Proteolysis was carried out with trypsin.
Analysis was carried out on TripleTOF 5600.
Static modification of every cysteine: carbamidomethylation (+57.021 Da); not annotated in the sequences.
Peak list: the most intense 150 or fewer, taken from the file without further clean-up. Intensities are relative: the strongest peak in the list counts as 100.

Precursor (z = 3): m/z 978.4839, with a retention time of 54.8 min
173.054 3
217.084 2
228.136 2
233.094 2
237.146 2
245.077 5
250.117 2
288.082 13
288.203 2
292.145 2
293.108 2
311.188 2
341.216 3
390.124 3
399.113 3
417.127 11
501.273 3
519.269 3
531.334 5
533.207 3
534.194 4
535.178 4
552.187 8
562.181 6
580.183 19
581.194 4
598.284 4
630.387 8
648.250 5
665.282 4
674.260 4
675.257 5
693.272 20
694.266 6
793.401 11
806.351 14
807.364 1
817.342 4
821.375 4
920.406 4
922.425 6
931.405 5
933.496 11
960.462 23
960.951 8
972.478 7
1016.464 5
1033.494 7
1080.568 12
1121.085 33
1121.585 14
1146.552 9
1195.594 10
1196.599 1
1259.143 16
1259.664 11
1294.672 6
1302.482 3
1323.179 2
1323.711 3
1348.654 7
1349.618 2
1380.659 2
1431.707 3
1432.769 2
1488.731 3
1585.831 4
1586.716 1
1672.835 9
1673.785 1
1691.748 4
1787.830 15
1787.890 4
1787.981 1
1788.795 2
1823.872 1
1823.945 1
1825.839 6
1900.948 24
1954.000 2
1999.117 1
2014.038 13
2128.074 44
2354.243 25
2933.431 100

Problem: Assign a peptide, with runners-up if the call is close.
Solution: DGDEYLINLIDSPGHVDFSSEVTAALR, good

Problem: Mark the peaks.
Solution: 288.20 = y2 | 531.33 = y5 | 630.39 = y6 | 933.50 = y9 | 1080.57 = y10 | 1195.59 = y11 | 1294.67 = y12 | 1431.71 = y13 | 1488.73 = y14 | 793.40 = y15^2+ | 1672.84 = y16 | 1787.83 = y17 | 1900.95 = y18 | 2014.04 = y19 | 2128.07 = y20 | 1121.09 = y21^2+ | 2354.24 = y22 | 1259.14 = y23^2+ | 173.05 = b2 | 288.08 = b3 | 417.13 = b4 | 580.18 = b5 | 693.27 = b6 | 806.35 = b7 | 920.41 = b8 | 1033.49 = b9 | 1146.55 = b10 | 1348.65 = b12 | 399.11 = b4-18 | 562.18 = b5-18 | 675.26 = b6-18 | 1016.46 = b9-17 | 665.28 = a6 | 972.48 = parent-18^3+ | 2933.43 = parent | 228.14 = int IN | 245.08 = int DE | 341.22 = int LIN | 1121.59 = y21^2+ 13C | 1196.60 = y11 13C

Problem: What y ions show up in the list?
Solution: y2, y5, y6, y9, y10, y11, y12, y13, y14, y15, y16, y17, y18, y19, y20, y21, y22 and y23.

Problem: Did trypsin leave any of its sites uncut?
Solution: No.